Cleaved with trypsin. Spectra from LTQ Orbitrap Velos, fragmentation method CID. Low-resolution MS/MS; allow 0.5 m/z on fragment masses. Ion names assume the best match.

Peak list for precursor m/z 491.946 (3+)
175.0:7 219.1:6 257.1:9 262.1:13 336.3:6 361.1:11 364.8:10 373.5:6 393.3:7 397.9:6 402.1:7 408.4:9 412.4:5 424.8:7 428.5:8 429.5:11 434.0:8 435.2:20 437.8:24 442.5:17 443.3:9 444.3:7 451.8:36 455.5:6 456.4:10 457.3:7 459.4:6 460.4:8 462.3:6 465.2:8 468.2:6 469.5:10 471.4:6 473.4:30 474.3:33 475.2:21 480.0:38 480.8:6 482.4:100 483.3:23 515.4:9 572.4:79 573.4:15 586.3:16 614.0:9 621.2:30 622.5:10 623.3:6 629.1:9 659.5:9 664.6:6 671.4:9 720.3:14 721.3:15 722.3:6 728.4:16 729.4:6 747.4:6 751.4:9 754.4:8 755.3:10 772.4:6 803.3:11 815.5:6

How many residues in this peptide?
It contains 15 residues.

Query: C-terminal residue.
Lysine (K).

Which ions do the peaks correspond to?
515.4: y5, 671.4: y7 +VG, 336.3: y7++, 728.4: y8 +G, 815.5: y9 +S, 408.4: y9++, 460.4: b4, 659.5: b6 +QA, 803.3: b8 +SG, 402.1: b8++, 451.8: b9++ +V, 480.0: b10++ +G, 629.1: b13++ +ALI, 664.6: b14++ +A, 364.8: y8++ or b7-H2O++, 572.4: y6 or y12++, 729.4: y8 iso1

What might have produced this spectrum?
TKTEQASGVGALIAK
Chance of being right: 0.99

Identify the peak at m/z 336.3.
You are looking at y7++ at m/z 336.3, which corresponds to the last 7 residues (VGALIAK), charge 2+.